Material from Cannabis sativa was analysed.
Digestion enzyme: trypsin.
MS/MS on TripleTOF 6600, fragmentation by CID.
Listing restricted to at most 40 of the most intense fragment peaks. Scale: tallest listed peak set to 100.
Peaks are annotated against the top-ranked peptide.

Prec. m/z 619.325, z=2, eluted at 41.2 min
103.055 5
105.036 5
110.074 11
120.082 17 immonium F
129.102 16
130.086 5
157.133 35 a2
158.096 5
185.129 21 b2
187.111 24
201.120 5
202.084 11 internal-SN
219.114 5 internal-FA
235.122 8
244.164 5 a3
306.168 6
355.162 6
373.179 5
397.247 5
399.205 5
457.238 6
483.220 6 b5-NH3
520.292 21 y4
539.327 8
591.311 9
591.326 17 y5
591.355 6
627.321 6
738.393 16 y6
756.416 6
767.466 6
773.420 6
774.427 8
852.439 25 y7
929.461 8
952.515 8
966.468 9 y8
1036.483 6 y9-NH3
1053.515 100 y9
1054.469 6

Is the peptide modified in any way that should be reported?
The answer is no.

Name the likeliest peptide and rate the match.
AISNNFATLMR - near certain

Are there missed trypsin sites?
Missed sites: 0.

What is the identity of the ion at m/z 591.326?
m/z 591.326 is due to y5, that is, the last 5 residues (ATLMR), charge 1+.

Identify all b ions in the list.
b2.

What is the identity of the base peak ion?
m/z 1053.515 is due to y9, that is, the last 9 residues (SNNFATLMR), charge 1+.